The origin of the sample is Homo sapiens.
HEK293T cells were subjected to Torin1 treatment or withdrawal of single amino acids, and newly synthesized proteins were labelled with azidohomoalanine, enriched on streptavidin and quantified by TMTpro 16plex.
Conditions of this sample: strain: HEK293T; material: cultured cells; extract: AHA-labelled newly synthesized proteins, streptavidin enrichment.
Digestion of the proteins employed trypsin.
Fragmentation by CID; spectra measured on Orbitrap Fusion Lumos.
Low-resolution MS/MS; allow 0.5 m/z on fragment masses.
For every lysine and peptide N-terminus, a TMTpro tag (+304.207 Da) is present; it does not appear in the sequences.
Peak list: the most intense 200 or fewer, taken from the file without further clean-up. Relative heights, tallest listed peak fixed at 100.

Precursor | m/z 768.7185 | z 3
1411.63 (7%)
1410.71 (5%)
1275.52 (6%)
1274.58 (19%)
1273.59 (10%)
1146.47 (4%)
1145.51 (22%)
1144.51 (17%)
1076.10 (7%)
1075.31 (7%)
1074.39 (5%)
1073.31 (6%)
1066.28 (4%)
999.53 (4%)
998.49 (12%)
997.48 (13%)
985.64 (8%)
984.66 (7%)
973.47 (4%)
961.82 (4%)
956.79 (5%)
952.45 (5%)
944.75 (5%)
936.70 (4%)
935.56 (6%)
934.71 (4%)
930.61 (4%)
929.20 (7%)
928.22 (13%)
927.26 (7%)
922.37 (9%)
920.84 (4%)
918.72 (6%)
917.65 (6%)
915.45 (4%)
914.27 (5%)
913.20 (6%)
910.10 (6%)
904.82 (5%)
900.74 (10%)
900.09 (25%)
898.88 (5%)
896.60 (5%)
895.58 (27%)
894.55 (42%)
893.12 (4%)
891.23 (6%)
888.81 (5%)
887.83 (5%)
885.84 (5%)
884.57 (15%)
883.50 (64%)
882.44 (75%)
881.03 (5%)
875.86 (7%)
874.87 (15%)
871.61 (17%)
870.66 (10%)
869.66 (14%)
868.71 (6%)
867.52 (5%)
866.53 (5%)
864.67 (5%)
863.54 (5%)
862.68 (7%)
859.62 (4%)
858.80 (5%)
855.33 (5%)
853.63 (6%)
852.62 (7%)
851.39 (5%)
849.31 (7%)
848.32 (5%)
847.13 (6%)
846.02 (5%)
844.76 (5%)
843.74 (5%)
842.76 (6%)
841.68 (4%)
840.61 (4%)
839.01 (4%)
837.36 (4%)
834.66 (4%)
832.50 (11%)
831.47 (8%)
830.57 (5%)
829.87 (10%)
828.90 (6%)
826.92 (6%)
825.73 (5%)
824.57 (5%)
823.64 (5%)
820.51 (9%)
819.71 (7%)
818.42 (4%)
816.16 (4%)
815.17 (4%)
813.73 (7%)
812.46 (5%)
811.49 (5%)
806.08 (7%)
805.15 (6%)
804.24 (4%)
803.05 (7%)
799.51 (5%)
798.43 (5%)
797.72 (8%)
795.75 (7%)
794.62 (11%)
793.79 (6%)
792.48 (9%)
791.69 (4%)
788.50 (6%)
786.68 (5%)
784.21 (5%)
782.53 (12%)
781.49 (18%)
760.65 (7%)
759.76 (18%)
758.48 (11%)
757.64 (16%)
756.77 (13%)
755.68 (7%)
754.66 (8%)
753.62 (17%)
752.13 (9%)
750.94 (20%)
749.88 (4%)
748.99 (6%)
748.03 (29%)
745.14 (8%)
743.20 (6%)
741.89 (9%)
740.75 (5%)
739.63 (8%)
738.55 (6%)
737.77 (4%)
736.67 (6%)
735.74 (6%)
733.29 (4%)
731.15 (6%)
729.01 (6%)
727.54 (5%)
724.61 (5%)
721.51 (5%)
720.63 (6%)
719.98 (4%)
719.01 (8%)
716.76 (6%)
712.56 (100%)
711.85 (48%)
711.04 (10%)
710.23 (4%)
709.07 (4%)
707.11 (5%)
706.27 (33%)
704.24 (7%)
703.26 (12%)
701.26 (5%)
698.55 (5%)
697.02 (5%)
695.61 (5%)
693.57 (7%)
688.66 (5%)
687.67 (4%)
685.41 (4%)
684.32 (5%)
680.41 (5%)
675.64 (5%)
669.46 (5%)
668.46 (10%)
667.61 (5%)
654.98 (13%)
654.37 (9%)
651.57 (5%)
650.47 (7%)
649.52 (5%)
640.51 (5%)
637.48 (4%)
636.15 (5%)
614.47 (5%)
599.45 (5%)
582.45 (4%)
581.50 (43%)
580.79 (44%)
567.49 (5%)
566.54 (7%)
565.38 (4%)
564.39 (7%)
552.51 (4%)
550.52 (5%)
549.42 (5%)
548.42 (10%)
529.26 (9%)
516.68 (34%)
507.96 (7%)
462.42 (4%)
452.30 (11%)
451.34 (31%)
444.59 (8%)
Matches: {"FESIIHEFDPWFNYR": "99%"}
Mods: only the fixed ones; Calculated mass: 2303.1336 Da; Precursor mass error: +0.0 ppm; Explained intensity: 21%; Bond coverage: 7 of 14; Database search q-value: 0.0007; Protein: Dolichyl-diphosphooligosaccharide--protein glycosyltransferase subunit STT3B (STT3B, Q8TCJ2); Taxon: Homo sapiens; Observed mass: 2303.134 Da
Assigned peaks:
y6 882.44
b9++ 711.85
b7++ 580.79
b5 894.55
b6++ 516.68
y10++ 706.27
b5 isotope 895.58
b4 781.49
y8 1144.51
y7 997.48
b3 668.46
y9 1273.59
b8++ 654.37
y10 1410.71
b3 isotope 669.46